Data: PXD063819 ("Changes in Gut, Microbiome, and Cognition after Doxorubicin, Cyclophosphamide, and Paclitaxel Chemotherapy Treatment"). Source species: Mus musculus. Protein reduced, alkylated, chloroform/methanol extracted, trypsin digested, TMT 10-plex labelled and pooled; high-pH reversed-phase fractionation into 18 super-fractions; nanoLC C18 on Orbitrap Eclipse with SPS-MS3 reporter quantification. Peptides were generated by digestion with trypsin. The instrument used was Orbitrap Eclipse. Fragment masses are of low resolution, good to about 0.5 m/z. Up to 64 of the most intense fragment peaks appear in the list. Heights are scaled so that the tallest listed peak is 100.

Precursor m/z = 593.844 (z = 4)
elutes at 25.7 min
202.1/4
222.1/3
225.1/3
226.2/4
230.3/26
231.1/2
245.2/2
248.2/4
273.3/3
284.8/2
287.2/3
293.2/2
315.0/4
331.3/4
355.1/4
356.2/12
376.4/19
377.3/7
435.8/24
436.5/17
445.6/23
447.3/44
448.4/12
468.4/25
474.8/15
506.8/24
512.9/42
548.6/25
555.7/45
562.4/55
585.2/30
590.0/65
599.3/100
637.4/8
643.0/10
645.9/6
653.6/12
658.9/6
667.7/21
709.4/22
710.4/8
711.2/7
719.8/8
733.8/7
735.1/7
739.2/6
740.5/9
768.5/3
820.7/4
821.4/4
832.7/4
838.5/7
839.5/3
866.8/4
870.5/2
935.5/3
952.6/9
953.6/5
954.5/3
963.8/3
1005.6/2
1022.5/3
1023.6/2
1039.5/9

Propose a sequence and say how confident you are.
[TMT6plex]-GIIK[TMT6plex]PGATHSNEFDAK[TMT6plex] (0.99)

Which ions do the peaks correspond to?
[(287.2, "b1+"), (376.4, "y1+"), (377.3, "y1+ M+1"), (435.8, "b4++"), (445.6, "b9+++"), (447.3, "y2+"), (448.4, "y2+ M+1"), (512.9, "b6++"), (548.6, "b7++"), (555.7, "b12+++"), (562.4, "y3+"), (599.3, "b8++"), (643.0, "b14+++"), (667.7, "b9++"), (709.4, "y4+"), (710.4, "y4+ M+1"), (711.2, "b10++"), (832.7, "b12++"), (838.5, "y5+"), (839.5, "y5+ M+1"), (935.5, "y6-NH3+"), (952.6, "y6+"), (953.6, "y6+ M+1"), (963.8, "b14++"), (1039.5, "y7+")]

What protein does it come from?
Inactive pancreatic lipase-related protein 1 (Pnliprp1, Q5BKQ4), residues 392 to 407.